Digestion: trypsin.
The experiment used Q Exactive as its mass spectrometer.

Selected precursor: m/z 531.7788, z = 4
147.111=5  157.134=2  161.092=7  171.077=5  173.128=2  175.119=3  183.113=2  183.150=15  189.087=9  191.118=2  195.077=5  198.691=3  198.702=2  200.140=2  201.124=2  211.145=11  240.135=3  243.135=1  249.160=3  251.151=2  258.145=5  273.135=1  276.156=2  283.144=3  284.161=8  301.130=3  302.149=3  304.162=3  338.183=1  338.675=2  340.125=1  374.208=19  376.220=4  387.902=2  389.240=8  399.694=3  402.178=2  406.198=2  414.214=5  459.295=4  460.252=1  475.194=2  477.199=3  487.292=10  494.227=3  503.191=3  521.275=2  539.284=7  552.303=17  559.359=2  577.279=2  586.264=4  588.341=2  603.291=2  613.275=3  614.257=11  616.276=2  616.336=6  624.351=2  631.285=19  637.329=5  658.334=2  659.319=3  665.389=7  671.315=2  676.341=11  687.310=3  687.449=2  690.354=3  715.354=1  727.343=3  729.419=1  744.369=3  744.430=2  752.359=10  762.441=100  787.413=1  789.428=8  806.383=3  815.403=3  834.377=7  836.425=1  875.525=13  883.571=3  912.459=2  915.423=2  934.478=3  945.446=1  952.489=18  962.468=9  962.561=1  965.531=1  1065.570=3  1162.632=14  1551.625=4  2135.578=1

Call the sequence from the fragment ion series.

A precursor at m/z 531.7788 with charge 4+ means a neutral mass of 2123.086 Da.

The y ladder begins at 19.018 (water plus a proton) and is read from the C-terminus:
y1 147.111: +128.093 = K
y3 376.220: +229.109 = a mass that would fit Q + T
y4 539.284: +163.064 = Y
y5 676.341: +137.057 = H
y6 789.428: +113.087 = L/I
y7 952.489: +163.061 = Y
y8 1065.570: +113.081 = L/I
y9 1162.632: +97.062 = P
Last y ion to whole peptide (MH+): 961.46 = a gap (residues unknown)

For the b series, read from the N-terminus and start from a proton (1.007):
b 494.227: +493.220 = a gap (residues unknown)
b 631.285: +137.058 = H
b 744.369: +113.084 = L/I
b 815.403: +71.034 = A
b 962.468: +147.065 = F

Combined: [493.220 Da]HLAFPLYLHY[229.109 Da]K. These steps give only the mass of each gap. Each L may be isoleucine.

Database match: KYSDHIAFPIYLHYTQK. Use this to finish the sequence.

Gap 493.220 -> KYSD (493.217)
Gap 229.109 -> TQ (229.106)
Whole peptide: calculated 2123.084 Da, measured 2123.086.

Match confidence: 99%
Assignments: 147.111 y1, 258.145 y2-NH3, 338.675 y5++, 340.125 int SDH, 374.208 int PIY, 376.220 y3, 399.694 b7-NH3++, 402.178 int HYT, 414.214 int YLH, 477.199 b4-NH3, 487.292 int PIYL, 494.227 b4, 503.191 int YSDH, 521.275 y4-H2O, 539.284 y4, 577.279 int YLHY, 603.291 a5, 613.275 b5-H2O, 614.257 b5-NH3, 624.351 int PIYLH, 631.285 b5, 658.334 y5-H2O, 659.319 y5-NH3, 676.341 y5, 727.343 b6-NH3, 744.369 b6, 787.413 a7, 789.428 y6, 815.403 b7, 934.478 y7-H2O, 945.446 b8-NH3, 952.489 y7, 962.468 b8, 1065.570 y8, 1162.632 y9